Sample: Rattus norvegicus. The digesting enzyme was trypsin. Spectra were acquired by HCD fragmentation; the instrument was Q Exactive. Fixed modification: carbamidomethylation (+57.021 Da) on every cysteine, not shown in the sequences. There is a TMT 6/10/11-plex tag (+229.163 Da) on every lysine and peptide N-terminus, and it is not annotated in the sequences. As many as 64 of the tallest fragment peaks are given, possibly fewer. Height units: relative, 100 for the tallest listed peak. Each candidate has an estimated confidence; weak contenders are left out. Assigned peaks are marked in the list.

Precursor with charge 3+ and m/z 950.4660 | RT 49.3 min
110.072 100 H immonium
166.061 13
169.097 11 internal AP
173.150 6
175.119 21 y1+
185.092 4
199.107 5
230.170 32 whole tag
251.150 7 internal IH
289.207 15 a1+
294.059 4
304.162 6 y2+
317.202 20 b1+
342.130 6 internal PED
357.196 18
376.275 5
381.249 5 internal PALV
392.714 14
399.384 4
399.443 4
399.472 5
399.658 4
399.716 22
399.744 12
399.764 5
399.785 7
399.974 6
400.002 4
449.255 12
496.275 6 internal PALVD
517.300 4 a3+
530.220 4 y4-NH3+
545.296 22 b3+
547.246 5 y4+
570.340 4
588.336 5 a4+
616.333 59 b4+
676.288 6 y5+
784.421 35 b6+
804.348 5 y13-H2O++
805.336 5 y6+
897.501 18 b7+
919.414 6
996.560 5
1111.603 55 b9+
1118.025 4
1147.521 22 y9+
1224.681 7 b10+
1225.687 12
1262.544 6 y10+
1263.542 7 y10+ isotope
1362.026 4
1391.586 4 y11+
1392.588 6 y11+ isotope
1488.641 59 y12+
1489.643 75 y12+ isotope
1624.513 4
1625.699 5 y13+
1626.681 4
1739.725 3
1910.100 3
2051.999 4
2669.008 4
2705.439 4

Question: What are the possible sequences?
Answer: SPMAPALVDIHPEDTQLEENEER, probability 0.99

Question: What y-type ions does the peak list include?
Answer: y1, y2, y4, y5, y6, y9, y10, y11, y12 and y13.

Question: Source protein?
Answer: Parvin, beta (Parvb, A0A8I5Y6N4), residues 80 to 102; number of other genes with the same peptide: 1.